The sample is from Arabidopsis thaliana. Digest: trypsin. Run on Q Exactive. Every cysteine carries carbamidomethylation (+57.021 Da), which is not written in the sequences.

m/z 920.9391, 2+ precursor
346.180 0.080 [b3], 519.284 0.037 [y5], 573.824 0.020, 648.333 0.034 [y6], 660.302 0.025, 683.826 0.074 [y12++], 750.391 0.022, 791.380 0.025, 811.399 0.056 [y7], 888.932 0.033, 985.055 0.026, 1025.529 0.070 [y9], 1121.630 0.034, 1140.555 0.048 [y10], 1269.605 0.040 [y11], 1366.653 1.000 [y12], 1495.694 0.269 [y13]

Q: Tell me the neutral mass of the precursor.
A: Neutral mass: 1839.864 Da; formula: (m/z − 1.00728) × 2.

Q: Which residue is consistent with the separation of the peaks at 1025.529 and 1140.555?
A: The match is aspartate (D): gap 115.026, residue mass 115.027.

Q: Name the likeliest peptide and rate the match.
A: {"VVM[+15.9949]EPEDTLYEGSISR": "secure, 99%"}

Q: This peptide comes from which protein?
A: Uncharacterized protein At2g34460, chloroplastic (At2g34460, Q8H124), residues 221 to 236.

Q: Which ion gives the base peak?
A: Ion: y12. m/z: 1366.653. Corresponds to the last 12 residues (PEDTLYEGSISR), charge 1+.